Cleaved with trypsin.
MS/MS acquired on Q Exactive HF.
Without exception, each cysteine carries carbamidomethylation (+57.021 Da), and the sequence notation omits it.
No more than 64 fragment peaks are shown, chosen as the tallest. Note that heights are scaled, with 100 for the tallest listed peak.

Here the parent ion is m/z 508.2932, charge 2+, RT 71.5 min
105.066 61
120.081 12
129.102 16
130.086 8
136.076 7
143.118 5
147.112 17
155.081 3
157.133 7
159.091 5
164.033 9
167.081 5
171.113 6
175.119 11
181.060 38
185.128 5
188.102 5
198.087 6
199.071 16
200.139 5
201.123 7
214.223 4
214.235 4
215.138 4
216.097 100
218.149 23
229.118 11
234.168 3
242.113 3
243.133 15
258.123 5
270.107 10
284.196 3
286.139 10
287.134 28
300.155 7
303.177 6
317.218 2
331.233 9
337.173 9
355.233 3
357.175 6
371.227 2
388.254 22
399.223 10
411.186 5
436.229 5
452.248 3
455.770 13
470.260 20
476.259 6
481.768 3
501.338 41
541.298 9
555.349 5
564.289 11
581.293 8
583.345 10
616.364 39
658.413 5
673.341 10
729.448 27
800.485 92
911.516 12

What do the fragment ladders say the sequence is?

Charge 2+ and m/z 508.2932 put the neutral mass of the precursor at 1014.572 Da.

y ions, from the C-terminus, starting at water plus a proton (19.018):
y1 147.112: +128.094 = K
y2 218.149: +71.037 = A
y3 331.233: +113.084 = L/I
y4 388.254: +57.021 = G
y5 501.338: +113.084 = L/I
y6 616.364: +115.026 = D
y7 729.448: +113.084 = L/I
y8 800.485: +71.037 = A
Gap from the last y ion to MH+: 215.09 = a gap (could be N + T, or Q + S, in either order)

Start at 1.007 (a proton) and follow the b series from the N-terminus:
b2 216.097: +215.090 = a gap (could be N + T, or Q + S, in either order)
b3 287.134: +71.037 = A

Combined: <gap 215.090>ALDLGLAK. These steps give only the mass of each gap. L stands for leucine or isoleucine, which have the same mass.

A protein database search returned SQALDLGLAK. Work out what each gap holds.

The gap of 215.090 is SQ, calculated 215.091.
Whole peptide: calculated 1014.571 Da, measured 1014.572.

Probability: 0.99
Fragment assignments: 129.102 is y(1)-H2O | 130.086 is y(1)-NH3 | 143.118 is internal LG-CO | 147.112 is y(1) | 157.133 is internal AL-CO | 171.113 is internal LG | 185.128 is internal AL | 188.102 is a(2) | 198.087 is b(2)-H2O | 199.071 is b(2)-NH3 | 200.139 is y(2)-H2O | 201.123 is y(2)-NH3 | 216.097 is b(2) | 218.149 is y(2) | 229.118 is internal LD | 270.107 is b(3)-NH3 | 284.196 is internal LGL | 286.139 is internal DLG | 287.134 is b(3) | 300.155 is internal ALD | 331.233 is y(3) | 355.233 is internal LGLA | 371.227 is y(4)-NH3 | 388.254 is y(4) | 399.223 is internal LDLG | 455.770 is y(9)-H2O(2+) | 501.338 is y(5) | 616.364 is y(6) | 729.448 is y(7) | 800.485 is y(8) | 911.516 is y(9)-NH3